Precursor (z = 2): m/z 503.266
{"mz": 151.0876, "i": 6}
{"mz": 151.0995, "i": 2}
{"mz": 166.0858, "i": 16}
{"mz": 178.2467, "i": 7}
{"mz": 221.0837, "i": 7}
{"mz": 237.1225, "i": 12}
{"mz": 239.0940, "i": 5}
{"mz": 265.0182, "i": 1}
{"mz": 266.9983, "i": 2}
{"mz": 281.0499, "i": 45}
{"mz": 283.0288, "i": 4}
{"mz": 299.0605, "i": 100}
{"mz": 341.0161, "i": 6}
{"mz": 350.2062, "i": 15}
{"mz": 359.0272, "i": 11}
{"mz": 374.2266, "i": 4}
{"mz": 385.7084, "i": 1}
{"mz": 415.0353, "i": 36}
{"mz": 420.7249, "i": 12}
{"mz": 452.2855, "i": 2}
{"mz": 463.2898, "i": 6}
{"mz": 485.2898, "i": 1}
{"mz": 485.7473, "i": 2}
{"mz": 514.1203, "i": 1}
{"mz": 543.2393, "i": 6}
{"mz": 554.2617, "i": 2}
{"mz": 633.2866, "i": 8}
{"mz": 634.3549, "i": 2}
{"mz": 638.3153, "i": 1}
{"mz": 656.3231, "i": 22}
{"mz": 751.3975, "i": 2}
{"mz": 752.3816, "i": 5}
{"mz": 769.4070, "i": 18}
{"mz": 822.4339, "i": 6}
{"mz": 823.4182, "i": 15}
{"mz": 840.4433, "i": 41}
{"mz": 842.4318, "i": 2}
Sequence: EEIGNILAF (90%); alternatively GGAEDLLLAF (10%)
Modified residues: none | Molecular formula: C46H72N10O15 | Matched intensity: 39% | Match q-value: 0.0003 | Protein: Vesicle-trafficking protein SEC22c (SEC22C, Q9BRL7) | Position in protein: 219-227 | Organism: Homo sapiens | Observed mass: 1004.517 Da | Residues the ladder does not order: E1-I3, G4-N5
Peak annotations for the leading candidate:
* 166.0858 = y1
* 237.1225 = y2
* 350.2062 = y3
* 463.2898 = y4
* 543.2393 = b5
* 634.3549 = y6
* 638.3153 = b6-H2O
* 656.3231 = b6
* 751.3975 = b7-H2O
* 752.3816 = b7-NH3
* 769.4070 = b7
* 822.4339 = b8-H2O
* 823.4182 = b8-NH3
* 840.4433 = b8

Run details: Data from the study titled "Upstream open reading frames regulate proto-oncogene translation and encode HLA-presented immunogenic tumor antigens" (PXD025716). The sample was sourced from Homo sapiens. HLA class I immunoaffinity purification with pan-HLA antibody W6/32 from CD34-enriched progenitor cells; peptides separated on 25 cm PepMap nano-LC column, 90 min gradient, Orbitrap Fusion Lumos, data-dependent top-speed CID, m/z 400–650. Sample conditions: material: CD34-enriched hematopoietic progenitor cells from mobilized blood; clinical group: benign (no hematological malignancy); extract: HLA class I peptides (W6/32 immunoaffinity); method: nano-LC-MS/MS, Orbitrap Fusion Lumos, CID, positive. Enzyme field: none; sample not digested. The method of fragmentation was CID.